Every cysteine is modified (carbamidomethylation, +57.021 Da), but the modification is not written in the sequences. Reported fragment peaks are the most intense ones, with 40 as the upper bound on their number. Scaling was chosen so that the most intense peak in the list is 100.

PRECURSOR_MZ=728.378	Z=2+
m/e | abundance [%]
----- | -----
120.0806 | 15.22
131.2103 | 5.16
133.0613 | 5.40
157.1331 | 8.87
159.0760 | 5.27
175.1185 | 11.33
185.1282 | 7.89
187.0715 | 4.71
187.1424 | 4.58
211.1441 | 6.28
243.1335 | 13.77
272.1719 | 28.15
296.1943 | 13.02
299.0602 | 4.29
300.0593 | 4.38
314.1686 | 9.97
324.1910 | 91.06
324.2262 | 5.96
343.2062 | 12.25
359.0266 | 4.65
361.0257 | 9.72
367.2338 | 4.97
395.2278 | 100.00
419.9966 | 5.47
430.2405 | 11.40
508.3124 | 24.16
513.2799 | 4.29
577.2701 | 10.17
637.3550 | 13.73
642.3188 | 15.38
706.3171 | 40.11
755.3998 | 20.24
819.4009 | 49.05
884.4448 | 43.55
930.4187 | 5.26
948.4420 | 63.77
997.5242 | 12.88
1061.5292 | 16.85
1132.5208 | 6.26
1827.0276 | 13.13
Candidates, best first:
- [Gln->pyro-Glu]-QIVALEIEM[Oxidation]SAPR (99%)
Formula: C63H106N16O21S | Monoisotopic mass: 1454.7439 Da | Bonds covered: 10 of 12 | Source protein: Endothelin-converting enzyme/putative endopeptidase (SAMN05444388_108136, A0A1M5RHI3) | Species: Flavobacterium johnsoniae | Observed mass: 1454.741 Da | Order not shown by the fragments: Q1-V3
Peak assignments: 175.1185 -> y1+, 272.1719 -> y2+, 343.2062 -> y3+, 430.2405 -> y4+, 577.2701 -> y5+, 706.3171 -> y6+, 819.4009 -> y7+, 948.4420 -> y8+, 1061.5292 -> y9+, 324.1910 -> b3+, 395.2278 -> b4+, 508.3124 -> b5+, 637.3550 -> b6+, 513.2799 -> y5-CH4SO+, 642.3188 -> y6-CH4SO+, 755.3998 -> y7-CH4SO+, 884.4448 -> y8-CH4SO+, 997.5242 -> y9-CH4SO+, 296.1943 -> a3+, 367.2338 -> a4+, 157.1331 -> int(AL-CO), 159.0760 -> int(SA), 185.1282 -> int(AL), 243.1335 -> int(LE), 314.1686 -> int(ALE)

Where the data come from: Sample: Flavobacterium johnsoniae. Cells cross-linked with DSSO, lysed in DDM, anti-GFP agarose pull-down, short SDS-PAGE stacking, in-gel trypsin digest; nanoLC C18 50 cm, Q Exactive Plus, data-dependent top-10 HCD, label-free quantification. Sample conditions: strain: CJ1827 (streptomycin-resistant derivative of ATCC 17061); material: cell lysate; medium: Casitone Yeast Extract (CYE); extract: anti-GFP co-immunoprecipitation after DSSO cross-linking. Peptides were generated by digestion with trypsin. The instrument was Q Exactive Plus. Fragment peaks have been charge-reduced to 1+ wherever their charge could be determined.